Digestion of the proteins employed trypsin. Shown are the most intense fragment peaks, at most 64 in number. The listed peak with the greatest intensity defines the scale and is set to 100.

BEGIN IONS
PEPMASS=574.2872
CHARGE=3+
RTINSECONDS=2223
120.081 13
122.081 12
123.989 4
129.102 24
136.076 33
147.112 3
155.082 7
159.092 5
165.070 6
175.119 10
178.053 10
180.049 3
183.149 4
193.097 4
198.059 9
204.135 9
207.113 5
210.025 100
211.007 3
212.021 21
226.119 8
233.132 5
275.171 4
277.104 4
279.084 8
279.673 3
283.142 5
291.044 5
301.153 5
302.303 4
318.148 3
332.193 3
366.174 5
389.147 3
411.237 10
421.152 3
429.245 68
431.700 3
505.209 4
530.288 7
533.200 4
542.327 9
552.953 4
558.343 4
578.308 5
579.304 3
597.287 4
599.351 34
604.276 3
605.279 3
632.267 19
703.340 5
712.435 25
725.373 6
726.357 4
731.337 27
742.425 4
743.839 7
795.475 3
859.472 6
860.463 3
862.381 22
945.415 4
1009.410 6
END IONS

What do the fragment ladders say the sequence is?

The neutral mass calculated from the precursor m/z 574.2872 and charge 3+ is 1719.840 Da.

y ladder, starting at 19.018 for water plus a proton, read from the C-terminus:
y1 147.112: +128.094 = K
y2 204.135: +57.023 = G
y3 275.171: +71.036 = A
y4 332.193: +57.022 = G
y5 429.245: +97.052 = P
y6 542.327: +113.082 = L/I
y7 599.351: +57.024 = G
y8 712.435: +113.084 = L/I
y9 859.472: +147.037 = M(+15.99)
From the end of the y ladder to the whole peptide (MH+): 861.38 = a gap (residues unknown)

b ions read from the N-terminal end; the starting point is a proton (1.007):
b 533.200: +532.193 = a gap (residues unknown)
b 632.267: +99.067 = V
b 731.337: +99.070 = V
b 862.381: +131.044 = M
b 1009.410: +147.029 = M(+15.99)

That gives [532.193]VVMM[+15.9949]LGLPGAGK; these steps do not settle the rest. Leu and Ile weigh the same, so both are written L.

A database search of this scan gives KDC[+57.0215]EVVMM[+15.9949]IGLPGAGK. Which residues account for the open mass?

KDC[+57.0215]E accounts for the 532.193 gap (calc. 532.195).
Its calculated mass is 1719.836 Da, and the precursor gives 1719.840.

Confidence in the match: 99%
Marked peaks:
  129.102 y1-H2O
  147.112 y1
  204.135 y2
  226.119 b2-H2O
  275.171 y3
  283.142 int. PGAG
  318.148 int. M[+15.9949]IG
  332.193 y4
  366.174 b6²⁺
  389.147 int. C[+57.0215]EV
  429.245 y5
  431.700 b7²⁺
  505.209 b8²⁺
  533.200 b4
  542.327 y6
  552.953 prec-CH4SO³⁺
  599.351 y7
  604.276 a5
  632.267 b5
  703.340 a6
  712.435 y8
  731.337 b6
  795.475 y9-CH4SO
  859.472 y9
  862.381 b7
  945.415 b8-CH4SO
  1009.410 b8